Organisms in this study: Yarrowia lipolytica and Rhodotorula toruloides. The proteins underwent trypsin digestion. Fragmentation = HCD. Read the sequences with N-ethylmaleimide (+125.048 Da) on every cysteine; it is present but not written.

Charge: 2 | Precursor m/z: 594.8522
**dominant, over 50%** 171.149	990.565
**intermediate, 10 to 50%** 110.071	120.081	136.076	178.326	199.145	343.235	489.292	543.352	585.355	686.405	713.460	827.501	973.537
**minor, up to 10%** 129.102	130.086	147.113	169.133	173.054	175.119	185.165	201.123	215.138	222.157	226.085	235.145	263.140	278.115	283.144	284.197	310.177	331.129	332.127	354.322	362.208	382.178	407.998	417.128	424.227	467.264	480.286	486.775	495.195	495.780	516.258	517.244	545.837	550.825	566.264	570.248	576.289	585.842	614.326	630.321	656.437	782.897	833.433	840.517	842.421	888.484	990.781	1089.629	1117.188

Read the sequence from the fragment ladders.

Precursor neutral mass is 1187.690 Da (m/z 594.8522, charge state 2+).

Series: y; read from: C-terminus; start: water plus a proton (19.018):
y1 147.113: +128.095 = K
y3 343.235: +196.122 = tentatively P + V, order unknown
y5 543.352: +200.117 = tentatively L/I + S, or T + V, order unknown
y6 656.437: +113.085 = L/I
y7 713.460: +57.023 = G
y8 827.501: +114.041 = N
y9 990.565: +163.064 = Y
y10 1089.629: +99.064 = V
Delta (MH+ - last y): 99.07 = V

b series, N-terminal residue first, counted from a proton (1.007):
b2 199.145: +198.138 = maybe V + V
b3 362.208: +163.063 = Y

From these steps alone: VVYNGL{200.117}{196.122}K. Leu and Ile weigh the same, so both are written L.

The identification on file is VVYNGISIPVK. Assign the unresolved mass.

Gap 200.117 -> SI (200.116)
Gap 196.122 -> PV (196.121)
Whole peptide: calculated 1187.691 Da, measured 1187.690.

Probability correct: 0.99
Explained peaks: 129.102 -> y1-H2O+, 130.086 -> y1-NH3+, 136.076 -> Y immonium, 147.113 -> y1+, 171.149 -> a2+, 199.145 -> b2+, 201.123 -> internal IS, 235.145 -> internal VY-CO, 263.140 -> internal VY, 278.115 -> internal YN, 343.235 -> y3+, 362.208 -> b3+, 486.775 -> y9-H2O++, 543.352 -> y5+, 656.437 -> y6+, 713.460 -> y7+, 827.501 -> y8+, 973.537 -> y9-NH3+, 990.565 -> y9+, 1089.629 -> y10+